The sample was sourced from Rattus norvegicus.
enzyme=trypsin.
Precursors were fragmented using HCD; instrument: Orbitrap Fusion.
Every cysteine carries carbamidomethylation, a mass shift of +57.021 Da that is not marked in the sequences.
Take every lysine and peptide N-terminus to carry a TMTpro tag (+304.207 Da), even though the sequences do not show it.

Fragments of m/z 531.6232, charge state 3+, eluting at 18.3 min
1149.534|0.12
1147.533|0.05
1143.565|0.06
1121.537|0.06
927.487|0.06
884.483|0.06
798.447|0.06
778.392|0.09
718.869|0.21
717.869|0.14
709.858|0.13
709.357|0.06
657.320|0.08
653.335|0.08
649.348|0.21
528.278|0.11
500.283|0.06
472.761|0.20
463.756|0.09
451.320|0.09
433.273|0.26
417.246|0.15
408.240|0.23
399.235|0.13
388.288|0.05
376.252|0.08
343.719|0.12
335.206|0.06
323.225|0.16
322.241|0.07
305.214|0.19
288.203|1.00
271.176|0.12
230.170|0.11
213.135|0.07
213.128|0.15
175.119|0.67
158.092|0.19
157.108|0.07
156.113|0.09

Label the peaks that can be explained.
mz,ion
175.119,y1+
288.203,y2+
417.246,y3+
343.719,y5++
408.240,y6++
472.761,y7++
433.273,b1+
649.348,b3+
778.392,b4+
653.335,b8++
157.108,y1-H2O+
158.092,y1-NH3+
271.176,y2-NH3+
399.235,y3-H2O+
335.206,y5-NH3++
798.447,y6-NH3+
927.487,y7-NH3+
463.756,y7-H2O++
1143.565,y9-NH3+
528.278,internal EERL
305.214,cleaved tag

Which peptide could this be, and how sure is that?
QTDEERLELR
Match confidence: high, 99%
Also possible: none found

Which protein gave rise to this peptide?
Phosphatase and actin regulator 1 (Phactr1, P62024), residues 446 to 455.